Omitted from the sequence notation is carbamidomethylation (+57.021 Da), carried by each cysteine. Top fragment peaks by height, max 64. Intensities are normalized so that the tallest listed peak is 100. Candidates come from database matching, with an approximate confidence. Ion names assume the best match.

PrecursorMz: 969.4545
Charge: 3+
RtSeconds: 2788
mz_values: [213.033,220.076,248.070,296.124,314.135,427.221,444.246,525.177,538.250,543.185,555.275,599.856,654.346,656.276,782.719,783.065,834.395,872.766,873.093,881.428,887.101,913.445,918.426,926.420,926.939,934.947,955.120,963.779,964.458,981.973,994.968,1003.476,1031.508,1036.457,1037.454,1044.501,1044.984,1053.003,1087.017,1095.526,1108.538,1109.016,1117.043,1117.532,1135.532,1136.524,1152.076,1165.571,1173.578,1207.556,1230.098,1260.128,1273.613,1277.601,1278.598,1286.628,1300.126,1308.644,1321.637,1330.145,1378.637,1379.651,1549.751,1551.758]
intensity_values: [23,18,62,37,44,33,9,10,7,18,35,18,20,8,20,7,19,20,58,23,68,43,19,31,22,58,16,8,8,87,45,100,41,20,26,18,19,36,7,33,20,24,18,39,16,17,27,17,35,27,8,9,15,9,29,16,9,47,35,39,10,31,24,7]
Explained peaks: nothing assigned
Top candidate: not identified
Observed mass: 2905.342 Da

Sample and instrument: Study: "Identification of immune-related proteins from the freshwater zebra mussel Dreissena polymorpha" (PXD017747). The sample was prepared from Dreissena polymorpha. The enzyme used for digestion was trypsin. The experiment used Q Exactive HF as its mass spectrometer.